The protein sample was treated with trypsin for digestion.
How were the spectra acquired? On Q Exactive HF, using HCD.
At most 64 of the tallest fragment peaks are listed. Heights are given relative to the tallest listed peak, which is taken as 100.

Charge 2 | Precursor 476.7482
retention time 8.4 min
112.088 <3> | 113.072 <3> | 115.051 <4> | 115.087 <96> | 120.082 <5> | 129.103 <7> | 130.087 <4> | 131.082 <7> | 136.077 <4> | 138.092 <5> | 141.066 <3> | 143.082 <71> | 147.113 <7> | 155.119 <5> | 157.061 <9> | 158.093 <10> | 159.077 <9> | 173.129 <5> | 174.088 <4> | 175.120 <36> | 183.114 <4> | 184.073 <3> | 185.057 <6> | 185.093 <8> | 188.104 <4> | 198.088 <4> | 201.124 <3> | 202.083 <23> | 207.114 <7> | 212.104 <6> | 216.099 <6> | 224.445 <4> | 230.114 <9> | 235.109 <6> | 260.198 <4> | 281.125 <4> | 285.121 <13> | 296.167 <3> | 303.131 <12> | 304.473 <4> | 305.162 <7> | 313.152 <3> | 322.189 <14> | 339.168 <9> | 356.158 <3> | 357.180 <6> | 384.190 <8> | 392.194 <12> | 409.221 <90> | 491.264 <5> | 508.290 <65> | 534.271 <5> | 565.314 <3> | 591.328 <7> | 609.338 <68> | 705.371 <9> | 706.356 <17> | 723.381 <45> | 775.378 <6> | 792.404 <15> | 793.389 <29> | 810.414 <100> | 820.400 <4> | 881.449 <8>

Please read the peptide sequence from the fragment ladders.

The precursor m/z of 476.7482 at charge 2+ translates to a neutral mass of 951.482 Da.

y series (read from the C-terminus; start 19.018, water plus a proton):
y1 175.120: +156.102 = R
y2 322.189: +147.069 = F
y3 409.221: +87.032 = S
y4 508.290: +99.069 = V
y5 609.338: +101.048 = T
y6 723.381: +114.043 = N
y7 810.414: +87.033 = S
y8 881.449: +71.035 = A
Remainder from the last y ion to MH+: 71.04 = A

In the b series, reading runs from the N-terminus and begins at a proton (1.007):
b2 143.082: +142.075 = perhaps A + A
b3 230.114: +87.032 = S

Sequence matched: AASNTVSFR (theoretical mass 951.477 Da).

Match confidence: 99%
Fragment ions:
Imm-R-NH3 112.09
a2 115.09
Imm-F 120.08
int(AS-CO) 131.08
int(AS-H2O) 141.07
b2 143.08
y1-NH3 158.09
int(AS) 159.08
int(TV-CO) 173.13
int(SN-CO) 174.09
y1 175.12
int(TV-H2O) 183.11
int(SN-H2O) 184.07
int(NT-CO) 188.10
int(NT-H2O) 198.09
int(TV) 201.12
int(SN) 202.08
int(SF-CO) 207.11
b3-H2O 212.10
int(NT) 216.10
b3 230.11
int(SF) 235.11
int(SNT-H2O) 285.12
y5-H2O(2+) 296.17
int(SNT) 303.13
y2-NH3 305.16
y2 322.19
y3-NH3 392.19
y3 409.22
y4-NH3 491.26
y4 508.29
y5-H2O 591.33
y5 609.34
y6-H2O 705.37
y6-NH3 706.36
y6 723.38
y7-H2O 792.40
y7-NH3 793.39
y7 810.41
y8 881.45